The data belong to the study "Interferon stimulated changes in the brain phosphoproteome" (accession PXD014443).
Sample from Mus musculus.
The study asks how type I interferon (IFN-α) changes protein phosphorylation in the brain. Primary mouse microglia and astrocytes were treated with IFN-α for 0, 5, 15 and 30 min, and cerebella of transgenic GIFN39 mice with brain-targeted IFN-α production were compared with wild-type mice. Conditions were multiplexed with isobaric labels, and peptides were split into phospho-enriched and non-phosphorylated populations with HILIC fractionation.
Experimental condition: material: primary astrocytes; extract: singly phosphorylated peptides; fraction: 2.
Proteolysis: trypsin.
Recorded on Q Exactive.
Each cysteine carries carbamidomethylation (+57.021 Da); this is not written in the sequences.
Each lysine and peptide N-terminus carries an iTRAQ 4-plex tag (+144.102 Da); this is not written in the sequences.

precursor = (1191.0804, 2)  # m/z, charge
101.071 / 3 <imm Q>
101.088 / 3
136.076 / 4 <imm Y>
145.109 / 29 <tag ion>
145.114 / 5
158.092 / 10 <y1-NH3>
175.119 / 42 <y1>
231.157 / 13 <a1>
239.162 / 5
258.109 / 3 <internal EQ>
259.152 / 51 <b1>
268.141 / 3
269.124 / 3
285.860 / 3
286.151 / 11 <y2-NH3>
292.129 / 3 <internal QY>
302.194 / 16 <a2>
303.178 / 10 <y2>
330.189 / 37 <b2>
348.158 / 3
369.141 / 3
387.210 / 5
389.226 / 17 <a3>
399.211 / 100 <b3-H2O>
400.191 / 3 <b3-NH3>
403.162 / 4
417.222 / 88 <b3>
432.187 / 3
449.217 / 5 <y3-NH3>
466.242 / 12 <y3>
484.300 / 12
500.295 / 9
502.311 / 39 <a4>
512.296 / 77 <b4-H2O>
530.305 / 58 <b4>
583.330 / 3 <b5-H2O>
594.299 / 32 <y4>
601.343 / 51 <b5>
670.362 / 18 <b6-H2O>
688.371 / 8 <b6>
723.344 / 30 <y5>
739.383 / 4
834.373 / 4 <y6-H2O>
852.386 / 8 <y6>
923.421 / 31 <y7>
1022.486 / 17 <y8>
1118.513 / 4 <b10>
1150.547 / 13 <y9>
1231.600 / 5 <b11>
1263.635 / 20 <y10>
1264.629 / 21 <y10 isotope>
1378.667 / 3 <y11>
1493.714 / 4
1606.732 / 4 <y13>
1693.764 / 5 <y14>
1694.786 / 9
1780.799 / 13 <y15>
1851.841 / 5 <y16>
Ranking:
#1 NASLASSNNDLQVAEEQYQR, 99%
Chemical formula: C95[13C]3H157N30[15N]O38; Monoisotopic mass: 2380.1377 Da; Explained intensity: 92%; Backbone bonds with an ion: 18 of 19; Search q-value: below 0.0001